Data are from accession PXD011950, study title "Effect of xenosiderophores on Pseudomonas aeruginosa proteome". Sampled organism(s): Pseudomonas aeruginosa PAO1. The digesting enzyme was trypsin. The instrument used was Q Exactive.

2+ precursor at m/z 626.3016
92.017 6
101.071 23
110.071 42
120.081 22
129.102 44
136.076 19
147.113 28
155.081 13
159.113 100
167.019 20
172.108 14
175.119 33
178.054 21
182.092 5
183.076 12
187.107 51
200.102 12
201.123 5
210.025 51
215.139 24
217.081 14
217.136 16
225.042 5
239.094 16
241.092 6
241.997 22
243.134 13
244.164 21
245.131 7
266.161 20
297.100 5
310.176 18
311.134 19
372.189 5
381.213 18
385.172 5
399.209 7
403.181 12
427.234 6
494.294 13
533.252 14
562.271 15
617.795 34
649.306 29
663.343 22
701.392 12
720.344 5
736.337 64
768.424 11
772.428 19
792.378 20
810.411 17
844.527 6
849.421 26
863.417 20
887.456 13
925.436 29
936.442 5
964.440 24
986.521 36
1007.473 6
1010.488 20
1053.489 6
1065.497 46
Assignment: SVTDLSSYSHR
Certainty: high, 99%
Also possible: none close
PTMs: none; Precursor mass error: -0.4 ppm; Share of listed intensity explained: 42%; Bonds covered: 8 of 10; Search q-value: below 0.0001; Protein's organism: Pseudomonas aeruginosa
Assigned peaks:
- y1, 175.119
- y3, 399.209
- y4, 562.271
- y5, 649.306
- y6, 736.337
- y7, 849.421
- y8, 964.440
- y9, 1065.497
- y9²⁺, 533.252
- b2, 187.107
- b4, 403.181
- b4-H2O, 385.172
- a2, 159.113
- parent-NH3²⁺, 617.795
- VT internal, 201.123
- TD internal, 217.081
- immonium H, 110.071
- immonium Y, 136.076